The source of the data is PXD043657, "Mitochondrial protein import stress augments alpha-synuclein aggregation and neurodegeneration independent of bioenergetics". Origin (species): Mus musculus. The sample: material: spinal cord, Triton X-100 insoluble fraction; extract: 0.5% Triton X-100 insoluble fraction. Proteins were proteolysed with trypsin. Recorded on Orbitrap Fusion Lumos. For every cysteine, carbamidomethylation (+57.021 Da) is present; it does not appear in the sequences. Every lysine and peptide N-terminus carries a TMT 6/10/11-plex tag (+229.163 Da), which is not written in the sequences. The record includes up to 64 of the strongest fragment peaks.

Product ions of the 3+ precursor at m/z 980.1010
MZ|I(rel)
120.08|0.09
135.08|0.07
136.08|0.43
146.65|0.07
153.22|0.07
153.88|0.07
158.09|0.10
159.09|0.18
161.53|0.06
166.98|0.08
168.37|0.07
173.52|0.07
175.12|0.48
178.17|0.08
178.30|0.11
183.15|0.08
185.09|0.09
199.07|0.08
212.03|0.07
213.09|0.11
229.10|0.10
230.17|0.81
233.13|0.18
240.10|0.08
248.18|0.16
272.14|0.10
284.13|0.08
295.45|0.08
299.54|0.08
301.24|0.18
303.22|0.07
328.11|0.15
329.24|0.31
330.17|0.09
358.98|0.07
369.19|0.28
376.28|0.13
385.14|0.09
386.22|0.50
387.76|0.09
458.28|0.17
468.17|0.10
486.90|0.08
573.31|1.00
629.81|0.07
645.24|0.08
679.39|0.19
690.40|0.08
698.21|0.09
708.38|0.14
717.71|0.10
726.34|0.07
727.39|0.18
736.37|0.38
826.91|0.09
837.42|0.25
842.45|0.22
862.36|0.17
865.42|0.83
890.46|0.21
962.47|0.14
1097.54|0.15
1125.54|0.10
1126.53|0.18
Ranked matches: {"VEDYEPYPDDGM(+15.99)GYGDYPMLPNR": "99%"}
Precursor mass error: +4.6 ppm | Intensity explained: 65% | Bond coverage: 11 of 22 | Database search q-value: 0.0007 | Precursor neutral mass: 2937.281 Da
Peak assignments: 175.12 [y1 +R]; 386.22 [y3 +PN]; 727.39 [y6 +PML]; 890.46 [y7 +Y]; 329.24 [b1 +V]; 458.28 [b2 +E]; 573.31 [b3 +D]; 736.37 [b4 +Y]; 865.42 [b5 +E]; 962.47 [b6 +P]; 1125.54 [b7 +Y]; 158.09 [y1-NH3]; 272.14 [y2-NH3]; 369.19 [y3-NH3]; 301.24 [a1]; 708.38 [a4]; 837.42 [a5]; 1097.54 [a7]; 185.09 [internal PD-CO]; 213.09 [internal PD]; 229.10 [internal PM]; 328.11 [internal PDD]; 385.14 [internal PDDG]; 136.08 [Y immonium]; 230.17 [whole tag]